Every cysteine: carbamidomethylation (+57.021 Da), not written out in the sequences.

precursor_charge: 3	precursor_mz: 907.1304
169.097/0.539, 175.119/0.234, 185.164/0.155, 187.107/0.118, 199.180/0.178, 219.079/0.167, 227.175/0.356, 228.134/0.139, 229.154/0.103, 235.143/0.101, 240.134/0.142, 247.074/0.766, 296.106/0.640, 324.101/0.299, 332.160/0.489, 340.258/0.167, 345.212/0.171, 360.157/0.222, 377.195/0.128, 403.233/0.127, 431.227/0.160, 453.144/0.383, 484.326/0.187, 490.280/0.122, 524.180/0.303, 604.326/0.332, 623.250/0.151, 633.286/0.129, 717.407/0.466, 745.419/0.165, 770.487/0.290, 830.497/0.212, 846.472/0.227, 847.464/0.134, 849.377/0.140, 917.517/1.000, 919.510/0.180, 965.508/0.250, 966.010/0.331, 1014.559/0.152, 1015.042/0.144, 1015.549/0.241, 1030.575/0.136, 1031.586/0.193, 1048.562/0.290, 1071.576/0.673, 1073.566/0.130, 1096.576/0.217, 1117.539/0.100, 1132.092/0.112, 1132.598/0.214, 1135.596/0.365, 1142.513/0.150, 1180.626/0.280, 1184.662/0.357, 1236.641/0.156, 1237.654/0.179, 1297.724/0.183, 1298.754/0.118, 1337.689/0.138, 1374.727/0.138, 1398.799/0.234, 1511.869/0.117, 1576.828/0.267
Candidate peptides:
  MDLPAYVSDSEITLLGEDGVLRPTK - very strong, 99%
Mods: none
Observed mass: 2718.369 Da
Order taken from the database: M1-D2, S8-E11, T13-L14, E17-D18, G19-R22, P23-K25
Fragment ions: a2 219.079 | b2 247.074 | a3 332.160 | y3 345.212 | b3 360.157 | PAYV internal 431.227 | PAYVSD internal 633.286 | y7 770.487 | y18(2+) 965.508 | y18(2+) 13C 966.010 | y9 1014.559 | y19(2+) 1015.042 | y19(2+) 13C 1015.549 | y10 1071.576 | y20(2+) 1096.576 | y21(2+) 1132.092 | y21(2+) 13C 1132.598 | y22(2+) 1180.626 | y11 1184.662 | y13 1398.799 | y14 1511.869
Probably co-isolated: CYEAVLDKYPAATTSMSLLNLAMR/3 at m/z 906.78, with y1 175.119 | b2 324.101 | y3 377.195 | b3 453.144 | y4 490.280 | b4 524.180 | y5 604.326 | b5 623.250 | y6 717.407 | y8 917.517 | y9 1048.562 | y10 1135.596 | b9 1142.513 | y11 1236.641 | y12 1337.689

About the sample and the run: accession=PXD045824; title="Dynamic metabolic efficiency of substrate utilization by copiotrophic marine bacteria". The study's record names Alteromonas macleodii and Ruegeria pomeroyi DSS-3. Recorded for this sample: strain: DSS-3; material: cells; medium: acetate. The sample was digested using trypsin. Mass spectrometer used: Orbitrap Fusion.